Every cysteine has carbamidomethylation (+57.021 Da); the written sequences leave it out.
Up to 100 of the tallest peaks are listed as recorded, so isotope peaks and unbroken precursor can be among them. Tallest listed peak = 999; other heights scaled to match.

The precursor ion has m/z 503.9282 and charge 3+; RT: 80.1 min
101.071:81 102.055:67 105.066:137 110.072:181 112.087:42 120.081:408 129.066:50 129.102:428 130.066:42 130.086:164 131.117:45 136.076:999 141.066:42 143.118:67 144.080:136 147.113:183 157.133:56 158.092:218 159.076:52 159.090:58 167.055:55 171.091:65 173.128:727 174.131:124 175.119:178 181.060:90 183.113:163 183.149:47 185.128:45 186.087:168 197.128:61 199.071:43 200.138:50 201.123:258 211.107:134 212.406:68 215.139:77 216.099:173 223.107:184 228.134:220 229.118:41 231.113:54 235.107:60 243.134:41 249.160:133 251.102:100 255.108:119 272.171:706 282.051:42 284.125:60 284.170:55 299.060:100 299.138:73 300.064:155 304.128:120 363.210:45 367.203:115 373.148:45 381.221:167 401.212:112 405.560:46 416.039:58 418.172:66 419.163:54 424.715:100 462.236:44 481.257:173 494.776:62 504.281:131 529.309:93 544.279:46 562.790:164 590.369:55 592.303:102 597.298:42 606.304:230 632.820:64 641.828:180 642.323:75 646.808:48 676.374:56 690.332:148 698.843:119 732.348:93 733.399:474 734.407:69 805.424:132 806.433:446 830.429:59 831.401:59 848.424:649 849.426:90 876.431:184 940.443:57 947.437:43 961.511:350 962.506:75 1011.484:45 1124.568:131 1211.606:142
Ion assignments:
- imm(Y), 136.076
- y2+, 272.171
- y7+, 848.424
- y6+, 733.399
- imm(F), 120.081
- y8+, 961.511
- int ID-CO, 201.123
- y10++, 606.304
- b2+, 228.134
- y1-NH3+, 158.092
- int SY-CO, 223.107
- y11++, 641.828
- y1+, 175.119
- y8++, 481.257
- int NA, 186.087
- y9++, 562.790
- y12-NH3++, 690.332
- y10+, 1211.606
- b2-NH3+, 211.107
- y9+, 1124.568
- y12++, 698.843
- y6++, 367.203
- y3+, 401.212
- y7++, 424.715
- int SY, 251.102
- y4+, 529.309
- y7+ 13C, 849.426
- y8+ 13C, 962.506
- y6+ 13C, 734.407
- imm(E), 102.055
- y11-H2O++, 632.820
- y7-NH3+, 831.401
- y5+, 676.374
- int AS, 159.076
- a2+, 200.138
- int GFKE, 462.236
- y10-H2O++, 597.298
- int AS-H2O, 141.066
- imm(R-NH3), 112.087
- int ID, 229.118
Peptide candidates:
  INASYIDGFKEPR (high)
PTMs: none; Molecular formula: C68H104N18O21; Theoretical neutral mass: 1508.7623 Da; Precursor error: +0.3 ppm; Share of listed intensity explained: 54%; Backbone bonds with an ion: 12 of 12; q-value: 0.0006; From protein: Receptor-type tyrosine-protein phosphatase C (Ptprc, P06800); Protein's organism: Mus musculus; Precursor neutral mass: 1508.763 Da; Cleavage: one end was not made by the enzyme

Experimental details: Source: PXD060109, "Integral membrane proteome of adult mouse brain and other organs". Sample: Mus musculus. Recorded for this sample: genotype: wild type; material: spleen; extract: integral membrane fraction (carbonate-extracted); time: adult. The proteins had been digested by trypsin.